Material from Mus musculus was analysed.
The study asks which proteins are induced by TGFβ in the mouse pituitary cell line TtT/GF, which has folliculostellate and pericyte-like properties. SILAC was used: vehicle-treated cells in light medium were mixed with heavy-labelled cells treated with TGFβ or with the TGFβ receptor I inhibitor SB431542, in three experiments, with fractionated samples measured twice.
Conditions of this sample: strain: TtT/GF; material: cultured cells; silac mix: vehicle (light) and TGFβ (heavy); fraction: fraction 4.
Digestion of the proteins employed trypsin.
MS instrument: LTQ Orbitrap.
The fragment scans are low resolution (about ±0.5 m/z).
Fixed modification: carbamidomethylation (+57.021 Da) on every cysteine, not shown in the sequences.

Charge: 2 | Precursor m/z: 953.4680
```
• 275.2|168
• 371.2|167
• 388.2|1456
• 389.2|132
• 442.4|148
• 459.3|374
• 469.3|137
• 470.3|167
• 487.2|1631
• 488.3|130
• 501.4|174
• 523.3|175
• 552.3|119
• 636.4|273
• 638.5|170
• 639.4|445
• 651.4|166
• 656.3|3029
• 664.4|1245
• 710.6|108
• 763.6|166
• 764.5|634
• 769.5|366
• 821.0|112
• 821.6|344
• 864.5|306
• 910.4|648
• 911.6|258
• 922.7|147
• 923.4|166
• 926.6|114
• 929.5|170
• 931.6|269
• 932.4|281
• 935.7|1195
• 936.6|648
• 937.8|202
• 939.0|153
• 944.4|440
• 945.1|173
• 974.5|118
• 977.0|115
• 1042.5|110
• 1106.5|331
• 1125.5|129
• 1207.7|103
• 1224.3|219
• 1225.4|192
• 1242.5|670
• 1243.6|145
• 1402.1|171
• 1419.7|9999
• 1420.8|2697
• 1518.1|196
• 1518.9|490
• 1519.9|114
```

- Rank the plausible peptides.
  CNLVPTDEITVYYNAK(+6)
Reliability: 0.99

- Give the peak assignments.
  [(664.4, "y5"), (864.5, "y7"), (1106.5, "y9"), (1419.7, "y12"), (1518.9, "y13"), (388.2, "b3"), (487.2, "b4"), (1242.5, "b11"), (459.3, "a4"), (944.4, "p-H2O++"), (389.2, "b3 M+1"), (488.3, "b4 M+1"), (1243.6, "b11 M+1"), (1420.8, "y12 M+1"), (1519.9, "y13 M+1")]

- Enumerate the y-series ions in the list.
  y5, y7, y9, y12 and y13.